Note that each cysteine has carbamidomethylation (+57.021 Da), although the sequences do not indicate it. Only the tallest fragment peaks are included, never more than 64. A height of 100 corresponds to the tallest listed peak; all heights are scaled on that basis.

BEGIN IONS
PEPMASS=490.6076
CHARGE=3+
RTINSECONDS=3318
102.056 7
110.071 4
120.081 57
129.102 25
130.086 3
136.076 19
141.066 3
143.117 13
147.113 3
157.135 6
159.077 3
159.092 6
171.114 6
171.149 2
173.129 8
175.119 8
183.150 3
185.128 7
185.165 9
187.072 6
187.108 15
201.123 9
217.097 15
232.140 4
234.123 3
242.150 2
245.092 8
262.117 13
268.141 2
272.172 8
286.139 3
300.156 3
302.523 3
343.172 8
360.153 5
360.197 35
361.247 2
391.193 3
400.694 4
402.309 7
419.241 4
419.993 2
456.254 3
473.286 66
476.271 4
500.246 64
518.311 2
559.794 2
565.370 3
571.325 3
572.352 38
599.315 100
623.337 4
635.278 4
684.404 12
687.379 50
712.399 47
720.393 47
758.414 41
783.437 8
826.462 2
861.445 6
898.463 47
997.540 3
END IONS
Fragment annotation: y2 +RG at 232.140, y3 +Q at 360.197, y4 +I at 473.286, y5 +V at 572.352, y6 +D at 687.379, y7 +A at 758.414, b4 at 500.246, b5 +V at 599.315, b6 +L at 712.399, b7 +A at 783.437, b8 +D at 898.463, b9 +V at 997.540, y3-NH3 at 343.172, y4-NH3 at 456.254, a6 at 684.404, internal-LA-CO at 157.135, internal-AD-CO at 159.077, internal-LA at 185.128, internal-AD at 187.072, internal-IQ at 242.150, internal-ADV at 286.139, internal-LAD at 300.156
Sequences that fit:
  RIDDVLADVIQRG, 99%
Molecular formula: C62H108N20O21
Precursor mass error: +0.8 ppm
Intensity explained: 61%
Bond coverage: 8 of 12
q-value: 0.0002

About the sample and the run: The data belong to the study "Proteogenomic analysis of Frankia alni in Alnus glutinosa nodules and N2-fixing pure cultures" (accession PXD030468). The sample was taken from Frankia alni. Proteogenomic comparison of the nitrogen-fixing actinobacterium Frankia alni in symbiosis (Alnus glutinosa root nodules, 21 days after inoculation) with nitrogen-replete pure cultures grown on propionate and ammonium. Proteins were quantified by spectral counting to find those more or less abundant in nodules. Sample details: strain: ACN14a. The digest was prepared with trypsin. Instrument of acquisition: Q Exactive HF.